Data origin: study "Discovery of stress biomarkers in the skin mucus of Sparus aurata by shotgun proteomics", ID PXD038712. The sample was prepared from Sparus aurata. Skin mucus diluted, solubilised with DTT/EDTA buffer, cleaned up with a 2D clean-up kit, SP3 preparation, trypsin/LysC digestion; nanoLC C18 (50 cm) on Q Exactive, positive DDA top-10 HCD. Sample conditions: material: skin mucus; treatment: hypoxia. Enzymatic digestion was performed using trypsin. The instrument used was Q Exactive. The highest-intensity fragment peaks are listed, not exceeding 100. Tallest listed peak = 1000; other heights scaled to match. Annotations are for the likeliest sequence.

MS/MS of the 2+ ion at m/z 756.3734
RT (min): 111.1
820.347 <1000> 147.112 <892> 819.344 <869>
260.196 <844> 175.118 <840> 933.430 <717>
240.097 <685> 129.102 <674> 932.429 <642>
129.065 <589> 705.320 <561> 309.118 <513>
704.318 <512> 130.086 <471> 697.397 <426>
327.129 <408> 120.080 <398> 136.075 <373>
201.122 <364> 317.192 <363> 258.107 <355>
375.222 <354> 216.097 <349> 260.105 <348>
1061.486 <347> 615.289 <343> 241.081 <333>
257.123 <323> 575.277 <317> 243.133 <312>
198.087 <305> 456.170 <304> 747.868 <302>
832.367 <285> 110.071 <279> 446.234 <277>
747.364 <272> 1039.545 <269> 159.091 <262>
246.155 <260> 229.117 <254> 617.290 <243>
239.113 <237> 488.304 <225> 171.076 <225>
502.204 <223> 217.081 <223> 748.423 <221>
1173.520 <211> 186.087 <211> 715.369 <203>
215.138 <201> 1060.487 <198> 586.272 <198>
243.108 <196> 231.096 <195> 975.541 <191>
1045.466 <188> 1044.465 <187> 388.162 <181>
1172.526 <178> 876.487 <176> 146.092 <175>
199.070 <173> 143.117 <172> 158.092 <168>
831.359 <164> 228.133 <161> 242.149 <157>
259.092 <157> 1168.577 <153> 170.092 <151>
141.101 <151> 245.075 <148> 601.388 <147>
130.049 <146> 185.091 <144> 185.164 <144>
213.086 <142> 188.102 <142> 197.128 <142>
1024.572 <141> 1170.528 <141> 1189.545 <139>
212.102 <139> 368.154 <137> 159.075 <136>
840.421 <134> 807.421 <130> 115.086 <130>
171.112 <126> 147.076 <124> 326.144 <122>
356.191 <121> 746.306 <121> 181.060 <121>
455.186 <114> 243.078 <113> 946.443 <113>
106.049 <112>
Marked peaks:
m/z 147.112: y1 +K
m/z 260.196: y2 +I
m/z 375.222: y3 +D
m/z 488.304: y4 +L
m/z 601.388: y5 +L
m/z 748.423: y6 +M(ox)
m/z 876.487: y7 +Q
m/z 1039.545: y8 +Y
m/z 1168.577: y9 +E
m/z 216.097: b2 +QS
m/z 129.102: y1-H2O
m/z 130.086: y1-NH3
m/z 975.541: y8-CH4SO
m/z 198.087: b2-H2O
m/z 199.070: b2-NH3
m/z 326.144: b3-H2O
m/z 327.129: b3-NH3
m/z 455.186: b4-H2O
m/z 456.170: b4-NH3
m/z 746.306: b6-H2O
m/z 188.102: a2
m/z 747.364: precursor-H2O²⁺
m/z 136.075: imm(Y)
m/z 747.868: precursor-H2O²⁺ M+1
Best candidate: QSQEYQM(ox)LLDIK
Probability correct: 99%
Next best: none in contention
Modifications: oxidation on M7; Formula: C65H106N16O23S; Theoretical neutral mass: 1510.7337 Da; Precursor error: -1.0 ppm; Intensity explained: 27%; Bond coverage: 10 of 11; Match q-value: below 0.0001; Source protein: Keratin, type I cytoskeletal 13-like (LOC115575999, A0A671WEC4); Measured neutral mass: 1510.732 Da; Residues the ladder does not order: Q1-S2